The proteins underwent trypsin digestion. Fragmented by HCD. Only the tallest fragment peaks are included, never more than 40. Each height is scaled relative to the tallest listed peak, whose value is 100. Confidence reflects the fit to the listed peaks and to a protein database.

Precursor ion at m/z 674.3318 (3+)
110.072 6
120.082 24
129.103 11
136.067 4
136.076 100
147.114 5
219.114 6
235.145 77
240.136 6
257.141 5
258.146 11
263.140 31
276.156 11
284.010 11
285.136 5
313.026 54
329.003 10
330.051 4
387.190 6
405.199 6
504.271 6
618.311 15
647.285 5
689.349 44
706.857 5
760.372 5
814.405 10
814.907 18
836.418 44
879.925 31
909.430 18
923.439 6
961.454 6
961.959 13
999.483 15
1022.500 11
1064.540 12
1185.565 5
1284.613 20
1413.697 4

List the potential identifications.
* VYMSQKGDLYFANVEEK, probability 99%

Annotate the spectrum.
- imm F, 120.082
- y1-H2O, 129.103
- imm Y, 136.076
- y1, 147.114
- FA internal, 219.114
- a2, 235.145
- y2-H2O, 258.146
- b2, 263.140
- y2, 276.156
- y3-H2O, 387.190
- y3, 405.199
- y4, 504.271
- y5, 618.311
- y6, 689.349
- y12^2+, 706.857
- y14^2+, 814.405
- y14^2+ isotope, 814.907
- y7, 836.418
- y15^2+, 879.925
- y16^2+, 961.454
- y8, 999.483
- b9, 1022.500
- b10, 1185.565
- y11, 1284.613

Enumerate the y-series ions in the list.
y1, y2, y3, y4, y5, y6, y7, y8, y11, y12, y14, y15 and y16.

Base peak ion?
Ion imm Y is the peak at m/z 136.076: the immonium ion of tyrosine.

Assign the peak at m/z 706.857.
What appears at m/z 706.857 is y12^2+, namely the last 12 residues (KGDLYFANVEEK), charge 2+.